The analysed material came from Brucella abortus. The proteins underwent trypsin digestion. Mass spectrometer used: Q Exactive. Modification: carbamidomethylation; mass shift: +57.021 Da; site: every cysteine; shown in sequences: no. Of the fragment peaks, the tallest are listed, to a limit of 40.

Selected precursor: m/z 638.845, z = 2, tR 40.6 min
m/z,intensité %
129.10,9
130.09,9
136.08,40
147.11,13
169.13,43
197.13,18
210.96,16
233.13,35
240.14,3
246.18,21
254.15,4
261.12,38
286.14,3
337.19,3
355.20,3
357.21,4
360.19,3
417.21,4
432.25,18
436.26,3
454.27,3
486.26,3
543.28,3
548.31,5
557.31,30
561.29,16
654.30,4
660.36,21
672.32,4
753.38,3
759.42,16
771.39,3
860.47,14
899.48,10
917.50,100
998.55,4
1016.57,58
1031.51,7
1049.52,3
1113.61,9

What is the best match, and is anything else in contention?
YPVGTVVEGEVK 99%

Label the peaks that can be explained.
m/z 129.10: y1-H2O+
m/z 130.09: y1-NH3+
m/z 136.08: imm(Y)
m/z 147.11: y1+
m/z 169.13: int. PV-CO
m/z 197.13: int. PV
m/z 233.13: a2+
m/z 246.18: y2+
m/z 254.15: int. PVG
m/z 261.12: b2+
m/z 286.14: int. VEG
m/z 355.20: int. PVGT
m/z 357.21: y3-H2O+
m/z 360.19: b3+
m/z 417.21: b4+
m/z 432.25: y4+
m/z 454.27: int. PVGTV
m/z 543.28: y5-H2O+
m/z 548.31: y11-H2O++
m/z 557.31: y11++
m/z 561.29: y5+
m/z 660.36: y6+
m/z 759.42: y7+
m/z 860.47: y8+
m/z 899.48: y9-H2O+
m/z 917.50: y9+
m/z 998.55: y10-H2O+
m/z 1016.57: y10+
m/z 1031.51: b10+
m/z 1113.61: y11+

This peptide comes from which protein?
30S ribosomal protein S1 (rpsA, Q57FY6), residues 367 to 378.

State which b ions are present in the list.
b2, b3, b4 and b10.

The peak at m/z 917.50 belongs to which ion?
m/z 917.50 corresponds to y9+, i.e. the last 9 residues (GTVVEGEVK), charge 1+.